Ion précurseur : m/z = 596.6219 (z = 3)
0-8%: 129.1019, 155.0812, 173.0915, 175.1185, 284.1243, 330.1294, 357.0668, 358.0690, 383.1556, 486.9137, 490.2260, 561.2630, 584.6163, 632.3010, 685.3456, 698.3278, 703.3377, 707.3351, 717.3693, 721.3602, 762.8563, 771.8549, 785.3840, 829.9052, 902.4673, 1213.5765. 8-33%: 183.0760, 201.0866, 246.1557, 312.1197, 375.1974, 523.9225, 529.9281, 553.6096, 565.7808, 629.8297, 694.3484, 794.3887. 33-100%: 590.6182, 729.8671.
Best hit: EAEAEKARAEAAADEAR [0.99]
PTMs: none; Theoretical neutral mass: 1786.8446 Da; Error: -0.4 ppm; Explained intensity: 92%; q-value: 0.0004; Precursor neutral mass: 1786.844 Da; Order not fixed by the main ion series: A7-E10
Fragment annotation:
175.1185  y1
246.1557  y2
375.1974  y3
490.2260  y4
561.2630  y5
632.3010  y6
703.3377  y7
565.7808  y11(2+)
629.8297  y12(2+)
694.3484  y13(2+)
729.8671  y14(2+)
486.9137  y14(3+)
794.3887  y15(2+)
529.9281  y15(3+)
829.9052  y16(2+)
553.6096  y16(3+)
201.0866  b2
330.1294  b3
707.3351  b14(2+)
771.8549  b15(2+)
685.3456  y13-18(2+)
721.3602  y14-17(2+)
785.3840  y15-18(2+)
183.0760  b2-18
312.1197  b3-18
383.1556  b4-18
698.3278  b14-18(2+)
762.8563  b15-18(2+)
173.0915  a2
590.6182  precursor-18(3+)

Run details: Proteolytic enzyme: trypsin. These are HCD spectra acquired on Q Exactive.